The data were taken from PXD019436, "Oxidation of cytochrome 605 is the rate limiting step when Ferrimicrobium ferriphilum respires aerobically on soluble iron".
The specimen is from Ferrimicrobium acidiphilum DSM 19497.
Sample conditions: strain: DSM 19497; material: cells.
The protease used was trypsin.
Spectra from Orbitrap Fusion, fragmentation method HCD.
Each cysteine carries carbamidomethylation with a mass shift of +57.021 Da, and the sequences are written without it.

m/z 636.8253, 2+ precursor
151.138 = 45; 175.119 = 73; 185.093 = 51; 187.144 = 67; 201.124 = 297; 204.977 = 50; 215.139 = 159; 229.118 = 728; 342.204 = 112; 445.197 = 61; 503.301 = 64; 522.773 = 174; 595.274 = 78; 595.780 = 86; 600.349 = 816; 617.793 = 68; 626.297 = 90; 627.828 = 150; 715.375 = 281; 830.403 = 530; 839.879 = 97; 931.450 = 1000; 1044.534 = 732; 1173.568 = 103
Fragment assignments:
931.450 y9
600.349 y6
1044.534 y10
229.118 b2
830.403 y8
201.124 a2
715.375 y7
522.773 y10++
215.139 int. LT
627.828 precursor-H2O++
342.204 b3
1173.568 y11
175.119 y1
187.144 int. LT-CO
503.301 y5
445.197 int. LTDD
185.093 int. PS
Top candidate: VELTDDPSAAVR
P(correct): 99%
Competing matches: none close
Formula: C53H89N15O21 | Mass error: +0.2 ppm | Matched intensity: 91% | Bonds covered: 8 of 11 | Precursor neutral mass: 1271.636 Da | Residues the ladder does not order: S8-V11